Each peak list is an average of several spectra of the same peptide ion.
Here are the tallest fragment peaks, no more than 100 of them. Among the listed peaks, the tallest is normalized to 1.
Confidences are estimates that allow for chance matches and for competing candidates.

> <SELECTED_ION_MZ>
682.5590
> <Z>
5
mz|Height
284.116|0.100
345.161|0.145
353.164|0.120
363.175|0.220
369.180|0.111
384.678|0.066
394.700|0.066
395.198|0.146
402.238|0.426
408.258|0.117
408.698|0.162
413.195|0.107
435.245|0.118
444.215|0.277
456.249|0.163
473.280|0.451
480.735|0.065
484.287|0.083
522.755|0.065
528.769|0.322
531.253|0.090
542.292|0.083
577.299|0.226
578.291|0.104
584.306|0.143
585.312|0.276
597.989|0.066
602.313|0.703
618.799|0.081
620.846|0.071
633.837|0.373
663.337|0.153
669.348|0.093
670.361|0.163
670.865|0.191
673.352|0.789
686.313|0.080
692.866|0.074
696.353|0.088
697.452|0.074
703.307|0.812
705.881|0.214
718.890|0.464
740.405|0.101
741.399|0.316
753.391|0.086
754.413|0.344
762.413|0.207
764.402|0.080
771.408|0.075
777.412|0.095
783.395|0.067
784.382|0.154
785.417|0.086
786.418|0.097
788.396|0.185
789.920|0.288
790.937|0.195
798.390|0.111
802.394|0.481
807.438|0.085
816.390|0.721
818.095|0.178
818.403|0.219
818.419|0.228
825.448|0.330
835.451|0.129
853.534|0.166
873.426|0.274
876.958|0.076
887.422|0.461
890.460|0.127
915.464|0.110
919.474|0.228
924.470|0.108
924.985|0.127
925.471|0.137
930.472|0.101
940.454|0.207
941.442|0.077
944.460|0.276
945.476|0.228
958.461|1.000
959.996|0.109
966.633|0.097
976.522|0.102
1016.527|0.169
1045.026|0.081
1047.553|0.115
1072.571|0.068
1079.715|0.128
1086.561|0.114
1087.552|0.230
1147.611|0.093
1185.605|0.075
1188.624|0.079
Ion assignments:
402.238 y3 +LNR
473.280 y4 +A
602.313 y5 +E
673.352 y6 +A
802.394 y7 +E
873.426 y8 +A
944.460 y9 +A
1086.561 y11 +AA
1185.605 y12 +V
584.306 y17(3+)
924.470 y18(2+) +P
959.996 y19(2+) +A
1045.026 y21(2+) +AV
785.417 y24(3+) +PPA
363.175 b3 +HPQ
531.253 b5 +PA
703.307 b7 +DG
816.390 b8 +I
408.698 b8(2+)
887.422 b9 +A
444.215 b9(2+)
958.461 b10 +A
696.353 b15(2+)
456.249 y4-NH3
784.382 y7-H2O
915.464 y18-H2O(2+)
345.161 b3-H2O
798.390 b8-H2O
940.454 b10-H2O
941.442 b10-NH3
1188.624 b25-H2O(2+)
788.396 a8
930.472 a10
284.116 int PAD
413.195 int PSVE
663.337 int PSVEHL
924.985 y18(2+) M+1
945.476 y9 M+1
Suggested sequence: HPQPADGIAAPPPAAVAPSVEHLVAAAAEAEALNR
How sure: very strong
Molecular formula: C150H238N44O47 | Calculated mass: 3407.7586 Da | Bond coverage: 21 of 34 | Order not shown by the fragments: H1-Q3, P4-A5, D6-G7, P12-A14, S19-L23, L33-R35

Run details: Species: Zea mays. Ions fragmented via CID.